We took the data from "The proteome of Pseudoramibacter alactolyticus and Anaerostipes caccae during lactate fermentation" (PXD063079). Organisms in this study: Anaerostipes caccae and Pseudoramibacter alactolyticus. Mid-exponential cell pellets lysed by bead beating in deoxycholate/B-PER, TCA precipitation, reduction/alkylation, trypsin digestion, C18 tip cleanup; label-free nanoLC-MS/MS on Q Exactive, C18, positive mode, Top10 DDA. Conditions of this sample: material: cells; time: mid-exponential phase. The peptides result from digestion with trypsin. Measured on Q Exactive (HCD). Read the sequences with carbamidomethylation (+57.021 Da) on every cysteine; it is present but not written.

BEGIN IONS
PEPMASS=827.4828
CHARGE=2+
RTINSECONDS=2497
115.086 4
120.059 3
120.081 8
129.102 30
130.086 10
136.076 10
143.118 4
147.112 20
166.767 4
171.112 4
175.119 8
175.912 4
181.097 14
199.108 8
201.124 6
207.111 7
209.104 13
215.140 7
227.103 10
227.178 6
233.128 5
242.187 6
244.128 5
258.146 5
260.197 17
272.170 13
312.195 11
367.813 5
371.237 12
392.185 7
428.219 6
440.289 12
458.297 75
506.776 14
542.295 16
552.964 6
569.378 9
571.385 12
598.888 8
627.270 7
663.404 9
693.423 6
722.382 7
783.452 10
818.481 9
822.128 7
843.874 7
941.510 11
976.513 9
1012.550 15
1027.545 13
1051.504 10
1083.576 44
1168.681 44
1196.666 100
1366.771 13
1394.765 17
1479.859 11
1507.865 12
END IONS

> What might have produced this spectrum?
ITDENRLVAALPTLK
Estimated probability: 0.99
Competing matches: none in contention

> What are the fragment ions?
b11 at 1196.666 | y4 at 458.297 | b10 at 1083.576 | y1-H2O at 129.102 | y1 at 147.112 | b13 at 1394.765 | y2 at 260.197 | b10 2+ at 542.295 | b9 at 1012.550 | b9 2+ at 506.776 | int. PT-H2O at 181.097 | a13 at 1366.771 | b14 at 1507.865 | y5 at 571.385 | y4-H2O at 440.289 | a14 at 1479.859 | b8 at 941.510 | int. LPT at 312.195 | y1-NH3 at 130.086 | precursor-H2O 2+ at 818.481 | int. PT at 199.108 | b2 at 215.140 | y2-H2O at 242.187 | int. VA at 171.112 | int. VA-CO at 143.118